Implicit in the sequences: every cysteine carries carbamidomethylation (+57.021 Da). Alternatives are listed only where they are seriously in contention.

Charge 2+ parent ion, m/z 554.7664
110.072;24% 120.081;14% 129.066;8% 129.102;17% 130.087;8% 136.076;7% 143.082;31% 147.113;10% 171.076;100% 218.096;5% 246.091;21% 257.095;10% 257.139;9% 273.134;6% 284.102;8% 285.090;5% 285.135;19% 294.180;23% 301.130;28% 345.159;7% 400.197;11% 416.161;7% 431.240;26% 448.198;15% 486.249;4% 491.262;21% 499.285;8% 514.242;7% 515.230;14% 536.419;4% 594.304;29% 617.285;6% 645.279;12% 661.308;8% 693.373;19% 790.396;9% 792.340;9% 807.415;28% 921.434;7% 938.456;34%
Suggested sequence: (ac)-QMNVYHFK (confidence 0.99)
Calculated monoisotopic mass: 1107.5172 Da
Error: +1.0 ppm
Taxon: Homo sapiens
Order not fixed by the main ion series: none
Annotated peaks: immonium H = 110.07, immonium F = 120.08, y1-18 = 129.10, y1-17 = 130.09, immonium Y = 136.08, a1 = 143.08, y1 = 147.11, b1 = 171.08, internal-MN-28 = 218.10, internal-MN = 246.09, internal-HF-28 = 257.14, internal-YH-28 = 273.13, b2-17 = 285.09, internal-HF = 285.14, y2 = 294.18, internal-YH = 301.13, internal-MNV = 345.16, internal-VYH = 400.20, b3 = 416.16, y3 = 431.24, internal-YHF = 448.20, internal-NVYH = 514.24, b4 = 515.23, y4 = 594.30, y5 = 693.37, y6-17 = 790.40, y6 = 807.42, y7-17 = 921.43, y7 = 938.46

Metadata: The sample under study is from Homo sapiens. The protease here was trypsin. For these spectra the fragmentation method was HCD.